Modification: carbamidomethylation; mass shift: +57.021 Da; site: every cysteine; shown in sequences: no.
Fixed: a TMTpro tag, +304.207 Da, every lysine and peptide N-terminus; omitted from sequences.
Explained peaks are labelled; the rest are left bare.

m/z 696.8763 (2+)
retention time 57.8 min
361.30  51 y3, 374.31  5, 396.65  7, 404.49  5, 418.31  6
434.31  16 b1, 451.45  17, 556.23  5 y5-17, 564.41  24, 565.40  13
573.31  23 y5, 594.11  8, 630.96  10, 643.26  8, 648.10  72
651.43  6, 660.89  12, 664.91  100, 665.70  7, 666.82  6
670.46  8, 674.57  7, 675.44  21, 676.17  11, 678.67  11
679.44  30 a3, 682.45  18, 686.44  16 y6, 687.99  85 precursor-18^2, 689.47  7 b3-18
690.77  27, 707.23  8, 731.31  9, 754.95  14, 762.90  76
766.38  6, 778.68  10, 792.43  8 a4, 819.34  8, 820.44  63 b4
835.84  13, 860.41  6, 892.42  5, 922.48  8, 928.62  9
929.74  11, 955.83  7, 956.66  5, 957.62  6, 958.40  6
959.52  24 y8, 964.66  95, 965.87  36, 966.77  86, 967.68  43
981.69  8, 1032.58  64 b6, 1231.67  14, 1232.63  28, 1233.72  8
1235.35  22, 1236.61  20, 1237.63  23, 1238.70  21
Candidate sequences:
* ECIIPDVSR 95%
Mods: only the fixed ones; Mass error: -1.6 ppm; Intensity explained: 28%; Bonds covered: 4 of 8; Protein: Protein O-linked-mannose beta-1,2-N-acetylglucosaminyltransferase 1 (POMGNT1, Q8WZA1); Precursor neutral mass: 1391.738 Da

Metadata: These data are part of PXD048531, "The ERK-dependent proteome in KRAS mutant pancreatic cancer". Source organism: Homo sapiens. Sample details: material: cultured cells; health: pancreatic ductal adenocarcinoma (KRAS mutant); extract: total peptides (global proteome); multiplexed conditions: SCH772984 1 uM vs vehicle (DMSO), 1 h and 24 h; fraction: 15. The proteins were cleaved with trypsin. Mass spectrometer Orbitrap Fusion Lumos, fragmentation CID. MS2 resolution: low (0.5 m/z tolerance).